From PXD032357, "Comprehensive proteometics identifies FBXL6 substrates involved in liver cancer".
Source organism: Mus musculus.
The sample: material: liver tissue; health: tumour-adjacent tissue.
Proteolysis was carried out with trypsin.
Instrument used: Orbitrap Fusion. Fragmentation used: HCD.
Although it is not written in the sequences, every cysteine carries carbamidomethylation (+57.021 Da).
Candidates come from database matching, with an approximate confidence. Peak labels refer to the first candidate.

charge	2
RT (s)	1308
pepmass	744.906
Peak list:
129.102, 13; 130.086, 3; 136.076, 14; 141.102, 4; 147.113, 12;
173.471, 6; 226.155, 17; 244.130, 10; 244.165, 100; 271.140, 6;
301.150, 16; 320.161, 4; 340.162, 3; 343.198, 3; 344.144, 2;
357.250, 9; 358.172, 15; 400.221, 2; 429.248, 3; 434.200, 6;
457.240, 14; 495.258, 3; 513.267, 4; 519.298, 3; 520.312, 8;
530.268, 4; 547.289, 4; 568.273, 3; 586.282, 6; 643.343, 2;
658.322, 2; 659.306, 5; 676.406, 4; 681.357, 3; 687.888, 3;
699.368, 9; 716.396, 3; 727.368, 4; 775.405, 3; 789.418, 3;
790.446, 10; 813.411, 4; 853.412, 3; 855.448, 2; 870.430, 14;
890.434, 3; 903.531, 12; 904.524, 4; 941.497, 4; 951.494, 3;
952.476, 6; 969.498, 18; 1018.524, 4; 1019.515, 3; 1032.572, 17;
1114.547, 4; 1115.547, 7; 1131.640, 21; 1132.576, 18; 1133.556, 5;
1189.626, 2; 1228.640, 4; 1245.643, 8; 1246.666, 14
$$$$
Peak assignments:
- 147.113: y1
- 244.165: y2
- 357.250: y3
- 520.312: y4
- 676.406: y6
- 790.446: y7
- 903.531: y8
- 1032.572: y9
- 1131.640: y10
- 1246.666: y11
- 358.172: b2
- 457.240: b3
- 586.282: b4
- 699.368: b5
- 813.411: b6
- 870.430: b7
- 969.498: b8
- 1245.643: b10
- 129.102: y1-H2O
- 130.086: y1-NH3
- 226.155: y2-H2O
- 340.162: b2-H2O
- 568.273: b4-H2O
- 681.357: b5-H2O
- 853.412: b7-NH3
- 951.494: b8-H2O
- 952.476: b8-NH3
- 1114.547: b9-H2O
- 429.248: a3
- 271.140: internal-NGV
- 320.161: internal-GVY
- 344.144: internal-DVE
- 434.200: internal-NGVY
- 136.076: Y immonium
Sequences that fit:
1. K[GG]DVELNGVYIPK [99%]
Modified residues: a diglycine remnant of ubiquitin on K1 | Monoisotopic mass: 1487.7984 Da | Share of listed intensity explained: 74% | Bonds covered: 11 of 11 | Measured neutral mass: 1487.797 Da